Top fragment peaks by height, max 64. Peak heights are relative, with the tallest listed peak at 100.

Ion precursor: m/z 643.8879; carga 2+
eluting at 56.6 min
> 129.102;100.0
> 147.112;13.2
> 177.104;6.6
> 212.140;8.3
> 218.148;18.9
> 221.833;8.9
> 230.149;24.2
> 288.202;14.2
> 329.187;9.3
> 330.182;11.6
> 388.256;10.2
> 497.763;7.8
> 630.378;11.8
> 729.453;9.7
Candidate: TKTNLVIEAVAK
Probability: 99%
Modifications: none
Error: +0.5 ppm
Share of listed intensity explained: 77%
Backbone bonds with an ion: 6 of 11
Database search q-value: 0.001
Protein match: Trigger factor (tig, Q04M73)
Taxon: Streptococcus pneumoniae
Precursor neutral mass: 1285.761 Da
Marked peaks: y1 (147.112), y2 (218.148), y4 (388.256), y6 (630.378), y7 (729.453), b2 (230.149), y1-H2O (129.102), b2-H2O (212.140)

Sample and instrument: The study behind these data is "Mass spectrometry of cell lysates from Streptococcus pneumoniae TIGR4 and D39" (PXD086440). Organisms in this study: Streptococcus pneumoniae TIGR4 and Streptococcus pneumoniae D39. The sample: strain: D39; genotype: wild type; material: cell lysate; extract: size-exclusion fractions 4-5, >10 kDa, SDS-PAGE band. Digestion enzyme: trypsin. Instrument used: Q Exactive HF.